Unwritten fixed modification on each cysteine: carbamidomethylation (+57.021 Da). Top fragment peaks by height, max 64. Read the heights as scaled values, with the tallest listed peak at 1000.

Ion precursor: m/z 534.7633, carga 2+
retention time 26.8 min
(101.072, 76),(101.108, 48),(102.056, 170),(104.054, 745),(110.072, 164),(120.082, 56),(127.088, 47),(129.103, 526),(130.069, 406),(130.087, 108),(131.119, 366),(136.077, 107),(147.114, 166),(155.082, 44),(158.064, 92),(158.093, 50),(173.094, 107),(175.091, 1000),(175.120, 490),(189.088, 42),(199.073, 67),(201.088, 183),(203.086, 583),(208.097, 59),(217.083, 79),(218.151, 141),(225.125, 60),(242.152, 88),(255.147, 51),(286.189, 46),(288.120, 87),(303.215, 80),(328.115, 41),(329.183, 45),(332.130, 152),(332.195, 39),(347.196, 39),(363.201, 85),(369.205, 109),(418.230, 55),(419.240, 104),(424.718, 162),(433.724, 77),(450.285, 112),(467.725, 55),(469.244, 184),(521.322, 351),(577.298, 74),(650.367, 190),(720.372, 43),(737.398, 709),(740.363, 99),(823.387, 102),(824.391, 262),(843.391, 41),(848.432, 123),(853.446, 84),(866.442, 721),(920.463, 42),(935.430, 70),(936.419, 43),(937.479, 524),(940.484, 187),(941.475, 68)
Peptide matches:
1) MAESEAFKR | near certain, 99%
Chemical formula: C45H73N13O15S | Precursor error: +4.7 ppm | Cleavages seen: 8 of 8 | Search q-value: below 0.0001 | Precursor neutral mass: 1067.512 Da
Peak identities: imm K at 101.108; imm E at 102.056; imm M at 104.054; imm F at 120.082; y(1)-NH3 at 158.093; internal AE-CO at 173.094; a(2) at 175.091; y(1) at 175.120; internal ES-CO at 189.088; internal ES-H2O at 199.073; internal AE at 201.088; b(2) at 203.086; internal ES at 217.083; y(2)-NH3 at 286.189; internal AES at 288.120; y(2) at 303.215; b(3) at 332.130; y(6)++ at 369.205; y(7)-H2O++ at 424.718; y(7)++ at 433.724; y(3) at 450.285; y(8)++ at 469.244; y(4) at 521.322; y(5) at 650.367; y(6)-NH3 at 720.372; y(6) at 737.398; y(7)-H2O at 848.432; y(7) at 866.442; y(8) at 937.479

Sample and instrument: The biological material was derived from Candida albicans. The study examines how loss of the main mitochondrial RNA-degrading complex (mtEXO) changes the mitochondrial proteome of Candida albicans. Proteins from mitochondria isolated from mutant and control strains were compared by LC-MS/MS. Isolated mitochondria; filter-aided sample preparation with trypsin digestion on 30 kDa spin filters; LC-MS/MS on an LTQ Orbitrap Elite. Conditions of this sample: material: isolated mitochondria; extract: FASP trypsin digest. The protein sample was treated with trypsin for digestion. The fragmentation method was HCD, and the measurements were made on LTQ Orbitrap Elite.